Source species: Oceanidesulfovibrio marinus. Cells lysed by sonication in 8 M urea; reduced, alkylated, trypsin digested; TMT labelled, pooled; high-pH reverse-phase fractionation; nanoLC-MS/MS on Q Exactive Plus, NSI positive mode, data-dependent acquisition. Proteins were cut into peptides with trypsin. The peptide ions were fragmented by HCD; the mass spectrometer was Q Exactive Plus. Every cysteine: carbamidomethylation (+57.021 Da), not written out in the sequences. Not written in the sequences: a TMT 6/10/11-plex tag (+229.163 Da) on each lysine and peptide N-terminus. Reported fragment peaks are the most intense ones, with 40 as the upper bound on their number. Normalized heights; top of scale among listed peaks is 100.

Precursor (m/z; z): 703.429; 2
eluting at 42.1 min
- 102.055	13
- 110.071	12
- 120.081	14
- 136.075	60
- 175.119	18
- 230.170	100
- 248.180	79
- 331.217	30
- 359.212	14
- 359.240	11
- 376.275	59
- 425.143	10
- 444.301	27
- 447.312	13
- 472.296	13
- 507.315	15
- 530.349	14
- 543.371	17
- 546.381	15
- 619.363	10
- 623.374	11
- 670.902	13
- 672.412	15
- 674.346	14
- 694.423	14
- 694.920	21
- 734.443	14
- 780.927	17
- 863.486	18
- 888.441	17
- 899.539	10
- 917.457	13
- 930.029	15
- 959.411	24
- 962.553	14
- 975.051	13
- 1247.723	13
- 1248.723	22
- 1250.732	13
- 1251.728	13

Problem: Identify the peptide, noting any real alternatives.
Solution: TIVENLMK (0.99)

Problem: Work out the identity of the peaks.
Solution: 376.275 (y1); 507.315 (y2); 734.443 (y4); 863.486 (y5); 962.553 (y6); 331.217 (b1); 444.301 (b2); 543.371 (b3); 672.412 (b4); 899.539 (b6); 359.212 (y4-NH3 2+); 694.423 (prec-H2O 2+); 694.920 (prec-NH3 2+); 102.055 (Imm-E); 230.170 (intact tag)
Looks chimeric with: YYGGCEYVDVAEDIAR (3+, m/z 703.67): 175.119 (y1); 359.240 (y3); 674.346 (y6); 888.441 (y8); 959.411 (b6)